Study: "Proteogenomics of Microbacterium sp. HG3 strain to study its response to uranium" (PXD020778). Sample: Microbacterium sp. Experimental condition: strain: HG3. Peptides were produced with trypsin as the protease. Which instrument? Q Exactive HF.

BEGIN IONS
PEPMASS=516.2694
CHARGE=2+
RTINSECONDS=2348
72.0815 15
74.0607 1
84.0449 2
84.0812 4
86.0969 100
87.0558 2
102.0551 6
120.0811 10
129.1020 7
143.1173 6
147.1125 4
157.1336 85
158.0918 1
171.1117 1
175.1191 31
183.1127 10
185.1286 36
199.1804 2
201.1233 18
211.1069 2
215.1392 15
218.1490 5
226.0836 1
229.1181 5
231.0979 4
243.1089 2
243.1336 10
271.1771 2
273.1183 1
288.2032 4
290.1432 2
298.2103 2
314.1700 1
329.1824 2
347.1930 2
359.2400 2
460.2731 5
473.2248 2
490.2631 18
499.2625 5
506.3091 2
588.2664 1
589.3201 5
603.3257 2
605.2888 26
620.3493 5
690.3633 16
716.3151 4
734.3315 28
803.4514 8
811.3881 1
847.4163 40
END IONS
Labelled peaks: 175.1191: y1, 290.1432: y2, 490.2631: y4, 605.2888: y5, 734.3315: y6, 847.4163: y7, 185.1286: b2, 298.2103: b3, 158.0918: y1-NH3, 273.1183: y2-NH3, 588.2664: y5-NH3, 716.3151: y6-H2O, 157.1336: a2, 183.1127: SI-H2O internal, 201.1233: SI internal, 215.1392: LE-CO internal, 229.1181: ID internal, 243.1336: LE internal, 84.0449: immonium E-H2O, 86.0969: immonium L/I, 102.0551: immonium E
Likeliest peptide: AILEDSIDR
Reliability: probable
Mods: none
Chemical formula: C43H74N12O17
Error: -5.1 ppm
Bond coverage: 6 of 8
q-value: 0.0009
Precursor neutral mass: 1030.524 Da
Order not shown by the fragments: A1-I2, S6-I7